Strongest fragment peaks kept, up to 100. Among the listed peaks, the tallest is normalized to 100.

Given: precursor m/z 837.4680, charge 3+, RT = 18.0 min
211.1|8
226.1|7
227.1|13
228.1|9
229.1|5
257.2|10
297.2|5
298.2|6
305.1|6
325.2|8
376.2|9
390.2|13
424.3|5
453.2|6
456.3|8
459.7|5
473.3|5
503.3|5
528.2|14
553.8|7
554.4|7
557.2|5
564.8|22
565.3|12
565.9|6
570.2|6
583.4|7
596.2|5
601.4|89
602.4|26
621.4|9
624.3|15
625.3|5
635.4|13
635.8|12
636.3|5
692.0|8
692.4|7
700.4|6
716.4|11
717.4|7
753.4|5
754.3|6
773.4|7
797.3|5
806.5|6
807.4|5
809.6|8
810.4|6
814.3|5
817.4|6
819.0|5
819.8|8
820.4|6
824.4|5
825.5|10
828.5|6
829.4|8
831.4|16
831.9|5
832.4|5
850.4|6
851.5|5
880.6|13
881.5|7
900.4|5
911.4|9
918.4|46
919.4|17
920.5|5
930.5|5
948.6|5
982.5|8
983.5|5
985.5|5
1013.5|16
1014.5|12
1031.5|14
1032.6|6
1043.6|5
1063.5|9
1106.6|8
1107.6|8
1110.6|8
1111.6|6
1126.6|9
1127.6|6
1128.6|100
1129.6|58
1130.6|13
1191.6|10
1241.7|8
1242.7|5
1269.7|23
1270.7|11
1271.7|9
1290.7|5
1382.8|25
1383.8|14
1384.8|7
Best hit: KKPVKVEAPEYIPISDDPKASAK
Estimated confidence: 99%
PTMs: none; Formula: C114H188N28O35; Calculated monoisotopic mass: 2509.3792 Da; Intensity explained: 59%; Backbone bonds with an ion: 15 of 22; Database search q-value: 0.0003; From protein: Lysine-rich nucleolar protein 1 (KNOP1, Q1ED39); Species: Homo sapiens; Residues the ladder does not order: P3-V4, K5-E7, P9-E10, P18-K19, S21-K23
Peak identities: 305.1 -> y3; 376.2 -> y4; 601.4 -> y6; 716.4 -> y7; 831.4 -> y8; 918.4 -> y9; 459.7 -> y9^2; 1031.5 -> y10; 1128.6 -> y11; 564.8 -> y11^2; 1241.7 -> y12; 621.4 -> y12^2; 1191.6 -> y22^2; 257.2 -> b2; 227.1 -> b4^2; 809.6 -> b7; 880.6 -> b8; 1106.6 -> b10; 553.8 -> b10^2; 1269.7 -> b11; 635.4 -> b11^2; 1382.8 -> b12; 692.0 -> b12^2; 583.4 -> y6-H2O; 900.4 -> y9-H2O; 1013.5 -> y10-H2O; 1110.6 -> y11-H2O; 602.4 -> y6 iso1; 881.5 -> b8 iso1; 919.4 -> y9 iso1; 1032.6 -> y10 iso1; 1129.6 -> y11 iso1; 1242.7 -> y12 iso1; 1270.7 -> b11 iso1; 1383.8 -> b12 iso1

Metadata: Sample from Homo sapiens. The protease here was trypsin. Measured on LTQ Orbitrap (HCD). The fragment scans are low resolution (about ±0.5 m/z).